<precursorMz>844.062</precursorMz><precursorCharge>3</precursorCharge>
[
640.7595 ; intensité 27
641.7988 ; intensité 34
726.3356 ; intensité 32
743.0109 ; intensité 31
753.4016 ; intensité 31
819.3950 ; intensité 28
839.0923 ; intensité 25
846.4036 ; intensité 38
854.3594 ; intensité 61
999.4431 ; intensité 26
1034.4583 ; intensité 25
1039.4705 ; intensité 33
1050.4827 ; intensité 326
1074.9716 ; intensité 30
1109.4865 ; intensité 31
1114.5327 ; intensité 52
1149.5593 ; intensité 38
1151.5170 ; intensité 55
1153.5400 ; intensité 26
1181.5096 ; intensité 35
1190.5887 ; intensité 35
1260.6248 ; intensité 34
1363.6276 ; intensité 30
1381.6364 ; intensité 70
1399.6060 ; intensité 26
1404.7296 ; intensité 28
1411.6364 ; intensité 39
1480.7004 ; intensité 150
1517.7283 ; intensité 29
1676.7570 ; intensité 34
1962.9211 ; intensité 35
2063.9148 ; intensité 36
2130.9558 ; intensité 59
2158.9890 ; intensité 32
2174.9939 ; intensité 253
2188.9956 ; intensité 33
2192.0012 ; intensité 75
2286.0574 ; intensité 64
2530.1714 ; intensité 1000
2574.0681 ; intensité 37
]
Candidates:
#1 NLQPDTPYTITVVPVYTEGDGGR with a calcium ion in place of two protons (+37.947 Da); the site is not settled - uncertain, 40%
Measured neutral mass: 2529.164 Da
What each peak is: 854.3594 -> y8, 1039.4705 -> y19(2+), 1050.4827 -> y10, 1149.5593 -> y11, 1181.5096 -> b10, 1363.6276 -> b12-H2O, 1381.6364 -> b12, 1480.7004 -> b13, 2174.9939 -> y20, 2286.0574 -> y21-NH3, 2530.1714 -> precursor

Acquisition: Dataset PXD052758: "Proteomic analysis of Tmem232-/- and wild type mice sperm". The specimen is from Mus musculus. Proteolysis: trypsin. The data come from timsTOF Pro. Fragment peaks have been charge-reduced to 1+ wherever their charge could be determined.